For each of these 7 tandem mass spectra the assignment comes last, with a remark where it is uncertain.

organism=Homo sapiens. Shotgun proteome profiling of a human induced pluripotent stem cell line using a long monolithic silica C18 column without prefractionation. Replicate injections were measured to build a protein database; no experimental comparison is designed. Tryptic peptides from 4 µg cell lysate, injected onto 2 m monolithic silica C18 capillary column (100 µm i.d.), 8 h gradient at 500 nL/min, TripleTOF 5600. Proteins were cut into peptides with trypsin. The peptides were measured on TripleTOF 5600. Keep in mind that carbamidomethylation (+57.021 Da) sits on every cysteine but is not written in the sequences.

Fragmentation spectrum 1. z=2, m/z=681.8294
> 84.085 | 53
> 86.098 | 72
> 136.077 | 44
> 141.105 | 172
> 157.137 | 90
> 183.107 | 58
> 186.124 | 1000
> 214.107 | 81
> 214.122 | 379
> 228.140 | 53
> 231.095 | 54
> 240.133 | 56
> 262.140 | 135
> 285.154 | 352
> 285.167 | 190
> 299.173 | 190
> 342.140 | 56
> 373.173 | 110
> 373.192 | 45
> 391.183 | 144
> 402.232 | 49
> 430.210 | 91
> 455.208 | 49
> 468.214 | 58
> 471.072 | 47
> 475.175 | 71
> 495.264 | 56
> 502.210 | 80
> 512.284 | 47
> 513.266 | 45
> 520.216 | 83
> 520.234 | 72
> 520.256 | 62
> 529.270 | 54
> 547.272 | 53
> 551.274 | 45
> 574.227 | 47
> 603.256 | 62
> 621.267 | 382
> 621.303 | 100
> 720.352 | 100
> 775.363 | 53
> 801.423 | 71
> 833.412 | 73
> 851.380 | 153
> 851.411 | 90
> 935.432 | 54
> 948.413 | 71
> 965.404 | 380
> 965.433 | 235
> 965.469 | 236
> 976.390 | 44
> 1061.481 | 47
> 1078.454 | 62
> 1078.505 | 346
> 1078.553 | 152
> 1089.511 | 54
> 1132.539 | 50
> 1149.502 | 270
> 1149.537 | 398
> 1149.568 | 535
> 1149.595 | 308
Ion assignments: 851.380: y7; 965.404: y8 +N; 1078.505: y9 +L; 1149.537: y10 +A; 214.122: b2 +VN; 285.154: b3 +A; 512.284: b5 +LN; 430.210: y3-17; 1061.481: y9-17; 495.264: b5-17; 186.124: a2; 299.173: internal-NAL; 86.098: immonium L/I; 136.077: immonium Y
Interpretation: VNALNMSDAHYK
Reliability: 0.90
Elemental formula: C58H91N17O19S
Source protein: Nebulin (NEB, P20929)

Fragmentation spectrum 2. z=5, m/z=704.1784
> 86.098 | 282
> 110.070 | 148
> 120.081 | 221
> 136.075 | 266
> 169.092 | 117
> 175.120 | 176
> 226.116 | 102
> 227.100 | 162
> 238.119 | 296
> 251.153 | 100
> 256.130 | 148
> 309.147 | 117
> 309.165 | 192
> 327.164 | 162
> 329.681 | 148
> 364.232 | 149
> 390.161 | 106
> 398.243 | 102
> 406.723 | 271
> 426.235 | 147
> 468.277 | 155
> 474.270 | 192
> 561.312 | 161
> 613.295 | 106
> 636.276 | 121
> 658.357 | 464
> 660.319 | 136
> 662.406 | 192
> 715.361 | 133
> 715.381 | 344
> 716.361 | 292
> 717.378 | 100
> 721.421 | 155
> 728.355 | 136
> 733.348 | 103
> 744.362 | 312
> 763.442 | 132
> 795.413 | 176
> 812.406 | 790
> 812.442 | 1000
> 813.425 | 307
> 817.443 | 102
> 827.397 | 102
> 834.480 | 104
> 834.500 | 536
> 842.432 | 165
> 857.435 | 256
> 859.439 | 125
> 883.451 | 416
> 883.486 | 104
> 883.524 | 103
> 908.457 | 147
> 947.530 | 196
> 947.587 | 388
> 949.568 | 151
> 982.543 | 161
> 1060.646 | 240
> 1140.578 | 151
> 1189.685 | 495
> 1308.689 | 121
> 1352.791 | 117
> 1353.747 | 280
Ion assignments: 175.120: y1 +R; 474.270: y4 +ALD; 658.357: y6 +PS; 329.681: y6^2; 715.381: y7 +G; 812.442: y8 +P; 406.723: y8^2; 883.451: y9 +A; 982.543: y10 +V; 1140.578: y12 +SA; 1308.689: y14 +PA; 364.232: b3 +LLH; 662.406: b6 +INA; 763.442: b7 +T; 834.480: b8 +A; 1060.646: b10 +LL; 1189.685: b11 +E; 795.413: y8-17; 817.443: b8-17; 238.119: internal-PAS-18; 251.153: internal-LH; 256.130: internal-PAS; 426.235: internal-PASAV; 86.098: immonium L/I; 110.070: immonium H; 136.075: immonium Y
Interpretation: LLHINATALLEYPEYSGPLLPASAVAPGPSALDR
Reliability: 0.90
Elemental formula: C161H254N40O48
Source protein: FAST kinase domain-containing protein 4 (TBRG4, Q969Z0)

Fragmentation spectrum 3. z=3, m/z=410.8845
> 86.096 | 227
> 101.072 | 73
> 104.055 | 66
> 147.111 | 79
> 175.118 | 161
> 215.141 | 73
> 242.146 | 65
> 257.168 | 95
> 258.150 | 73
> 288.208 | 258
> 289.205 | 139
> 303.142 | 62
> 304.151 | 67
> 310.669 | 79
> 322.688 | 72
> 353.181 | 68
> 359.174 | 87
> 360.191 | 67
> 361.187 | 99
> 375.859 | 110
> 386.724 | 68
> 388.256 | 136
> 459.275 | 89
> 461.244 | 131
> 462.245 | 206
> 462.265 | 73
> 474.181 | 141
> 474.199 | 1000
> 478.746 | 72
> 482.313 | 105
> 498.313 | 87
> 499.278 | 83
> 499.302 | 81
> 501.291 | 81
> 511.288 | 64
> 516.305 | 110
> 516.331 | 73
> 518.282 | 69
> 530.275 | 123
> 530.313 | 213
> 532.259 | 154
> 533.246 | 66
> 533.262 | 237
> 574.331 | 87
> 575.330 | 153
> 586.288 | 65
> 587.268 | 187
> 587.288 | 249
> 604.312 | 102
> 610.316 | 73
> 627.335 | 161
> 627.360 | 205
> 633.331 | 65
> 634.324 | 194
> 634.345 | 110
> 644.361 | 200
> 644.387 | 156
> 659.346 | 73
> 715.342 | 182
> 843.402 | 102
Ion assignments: 147.111: y1 +K; 388.256: y3 +LQ; 516.305: y4 +Q; 644.361: y5 +Q; 322.688: y5^2; 359.174: b3 +RDS; 474.199: b4 +D; 587.288: b5 +I; 715.342: b6 +Q; 843.402: b7 +Q; 478.746: b8^2 +L; 258.150: y2-17; 499.278: y4-17; 627.335: y5-17; 86.096: immonium L/I; 101.072: immonium Q
Interpretation: RDSDIQQLQK
Reliability: 0.99
Elemental formula: C50H87N17O19
Source protein: Mediator of RNA polymerase II transcription subunit 4 (MED4, Q9NPJ6)

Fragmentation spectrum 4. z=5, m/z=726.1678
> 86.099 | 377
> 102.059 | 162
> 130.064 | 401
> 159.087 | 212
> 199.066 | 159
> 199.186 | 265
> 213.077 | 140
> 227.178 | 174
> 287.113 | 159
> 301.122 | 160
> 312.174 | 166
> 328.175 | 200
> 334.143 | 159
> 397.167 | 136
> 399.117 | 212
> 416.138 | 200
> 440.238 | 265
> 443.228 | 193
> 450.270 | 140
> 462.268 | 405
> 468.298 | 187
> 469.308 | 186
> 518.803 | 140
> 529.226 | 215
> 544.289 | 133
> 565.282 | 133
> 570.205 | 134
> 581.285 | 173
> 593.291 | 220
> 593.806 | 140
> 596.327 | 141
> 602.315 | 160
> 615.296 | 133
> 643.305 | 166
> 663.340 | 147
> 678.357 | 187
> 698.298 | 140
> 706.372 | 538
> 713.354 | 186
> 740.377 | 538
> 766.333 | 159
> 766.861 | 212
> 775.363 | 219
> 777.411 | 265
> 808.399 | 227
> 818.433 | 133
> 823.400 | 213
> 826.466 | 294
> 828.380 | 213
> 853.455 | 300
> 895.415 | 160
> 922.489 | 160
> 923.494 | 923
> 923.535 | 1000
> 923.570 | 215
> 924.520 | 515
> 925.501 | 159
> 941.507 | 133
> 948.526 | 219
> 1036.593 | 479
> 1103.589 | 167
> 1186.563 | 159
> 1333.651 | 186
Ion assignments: 468.298: y4; 826.466: y7 +VMQ; 923.535: y8 +P; 462.268: y8^2; 1036.593: y9 +L; 518.803: y9^2; 923.494: y16^2; 227.178: b2 +IL; 828.380: b7; 199.186: a2; 86.099: immonium L/I
Interpretation: ILDNGEWTPTLQHYLSYTEESLLPVMQHLAK
Reliability: 0.60

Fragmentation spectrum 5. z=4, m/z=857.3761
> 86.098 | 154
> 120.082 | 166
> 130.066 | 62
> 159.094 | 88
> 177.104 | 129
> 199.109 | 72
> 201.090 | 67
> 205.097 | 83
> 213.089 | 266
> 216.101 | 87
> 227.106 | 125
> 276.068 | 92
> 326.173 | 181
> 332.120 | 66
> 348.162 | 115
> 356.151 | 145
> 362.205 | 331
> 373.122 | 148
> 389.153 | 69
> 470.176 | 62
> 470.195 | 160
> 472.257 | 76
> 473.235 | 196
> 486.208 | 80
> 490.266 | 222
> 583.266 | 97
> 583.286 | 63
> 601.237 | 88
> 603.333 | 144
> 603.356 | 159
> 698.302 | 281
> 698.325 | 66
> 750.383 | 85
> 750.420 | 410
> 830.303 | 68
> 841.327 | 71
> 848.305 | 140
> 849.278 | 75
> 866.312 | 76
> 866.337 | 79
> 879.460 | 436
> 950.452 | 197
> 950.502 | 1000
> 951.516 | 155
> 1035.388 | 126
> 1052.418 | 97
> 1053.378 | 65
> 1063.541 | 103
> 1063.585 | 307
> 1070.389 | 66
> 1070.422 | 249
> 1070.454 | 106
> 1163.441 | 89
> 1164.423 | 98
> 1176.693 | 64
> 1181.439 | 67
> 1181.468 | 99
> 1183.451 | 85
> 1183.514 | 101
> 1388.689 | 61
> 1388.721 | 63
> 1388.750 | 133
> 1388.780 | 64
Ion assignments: 362.205: y3 +SQK; 490.266: y4 +Q; 603.356: y5 +L; 750.420: y6 +F; 879.460: y7 +E; 950.502: y8 +A; 1063.585: y9 +I; 1388.750: y12 +PDL; 205.097: b2 +GF; 866.312: b8; 1181.439: b10 +WE; 472.257: y4-18; 473.235: y4-17; 389.153: b4-18; 848.305: b8-18; 1035.388: b9-17; 1163.441: b10-18; 1164.423: b10-17; 177.104: a2; 199.109: internal-EP-28; 201.090: internal-AE; 213.089: internal-PD; 216.101: internal-NT; 227.106: internal-EP; 276.068: internal-DC; 326.173: internal-PDL; 373.122: internal-DCP; 486.208: internal-LDCP; 698.302: internal-PEENLD; 86.098: immonium L/I; 120.082: immonium F; 159.094: immonium W
Interpretation: GFSDEDNTWEPEENLDCPDLIAEFLQSQK
Reliability: 0.90
Elemental formula: C148H216N36O56S
Source protein: Chromobox protein homolog 1 (CBX1, P83916)

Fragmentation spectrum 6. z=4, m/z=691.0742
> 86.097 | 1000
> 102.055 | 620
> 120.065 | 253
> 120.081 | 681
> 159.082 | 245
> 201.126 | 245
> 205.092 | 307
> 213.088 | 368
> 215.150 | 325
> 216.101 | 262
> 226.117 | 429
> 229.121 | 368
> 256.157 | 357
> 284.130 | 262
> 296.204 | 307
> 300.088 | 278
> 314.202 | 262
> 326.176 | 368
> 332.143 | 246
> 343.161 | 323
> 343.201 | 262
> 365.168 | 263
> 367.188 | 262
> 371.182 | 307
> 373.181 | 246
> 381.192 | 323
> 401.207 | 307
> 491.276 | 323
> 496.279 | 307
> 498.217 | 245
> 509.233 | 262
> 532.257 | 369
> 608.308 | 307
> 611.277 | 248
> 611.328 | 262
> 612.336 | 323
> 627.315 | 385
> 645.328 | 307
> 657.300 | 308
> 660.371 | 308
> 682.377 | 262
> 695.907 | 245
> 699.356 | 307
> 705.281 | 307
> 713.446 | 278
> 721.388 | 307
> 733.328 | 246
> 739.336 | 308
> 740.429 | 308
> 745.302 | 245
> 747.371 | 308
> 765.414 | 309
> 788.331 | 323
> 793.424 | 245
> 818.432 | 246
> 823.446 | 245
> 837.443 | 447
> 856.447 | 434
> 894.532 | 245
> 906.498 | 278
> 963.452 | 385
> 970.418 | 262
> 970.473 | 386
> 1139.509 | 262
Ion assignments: 120.065: y1 +T; 201.126: b2 +IS; 314.202: b3 +L; 645.328: b6 +AEM; 102.055: y1-18; 496.279: b5-18; 627.315: b6-18; 86.097: immonium L/I
Interpretation: ISLAEMLEDLHISQDATGEEGASMLT
Reliability: 0.60

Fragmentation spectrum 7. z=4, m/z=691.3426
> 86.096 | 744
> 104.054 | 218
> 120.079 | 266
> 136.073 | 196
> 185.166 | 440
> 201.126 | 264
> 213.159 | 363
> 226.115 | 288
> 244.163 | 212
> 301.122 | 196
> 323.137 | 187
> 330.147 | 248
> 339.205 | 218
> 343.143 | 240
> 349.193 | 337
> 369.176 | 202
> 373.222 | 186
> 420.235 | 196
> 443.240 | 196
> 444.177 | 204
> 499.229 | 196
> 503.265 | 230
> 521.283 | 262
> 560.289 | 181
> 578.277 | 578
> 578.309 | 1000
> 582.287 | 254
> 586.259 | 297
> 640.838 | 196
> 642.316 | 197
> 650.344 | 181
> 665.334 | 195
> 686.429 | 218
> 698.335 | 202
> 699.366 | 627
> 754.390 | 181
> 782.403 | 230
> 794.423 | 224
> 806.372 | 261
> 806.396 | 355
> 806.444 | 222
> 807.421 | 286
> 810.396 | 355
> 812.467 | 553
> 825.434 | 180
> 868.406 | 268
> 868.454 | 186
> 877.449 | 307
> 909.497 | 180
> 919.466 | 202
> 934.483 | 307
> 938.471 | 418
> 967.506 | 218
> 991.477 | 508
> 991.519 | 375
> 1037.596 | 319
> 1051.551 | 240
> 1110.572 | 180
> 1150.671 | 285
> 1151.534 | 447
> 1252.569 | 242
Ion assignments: 349.193: y3 +MAK; 420.235: y4 +A; 521.283: y5 +T; 806.396: y8 +DIG; 877.449: y9 +A; 934.483: y10 +G; 991.477: y11 +G; 1151.534: y12 +C; 1252.569: y13 +T; 213.159: b2 +VL; 699.366: b6; 812.467: b7 +L; 909.497: b8 +P; 201.126: y2-17; 503.265: y5-18; 560.289: y6-18; 185.166: a2; 339.205: internal-LPGA; 86.096: immonium L/I; 104.054: immonium M
Interpretation: VLEDNKLPGAICSLTCGGADIGTAMAK
Reliability: 0.99
Elemental formula: C115H196N32O40S3
Source protein: Alpha-aminoadipic semialdehyde dehydrogenase (ALDH7A1, P49419)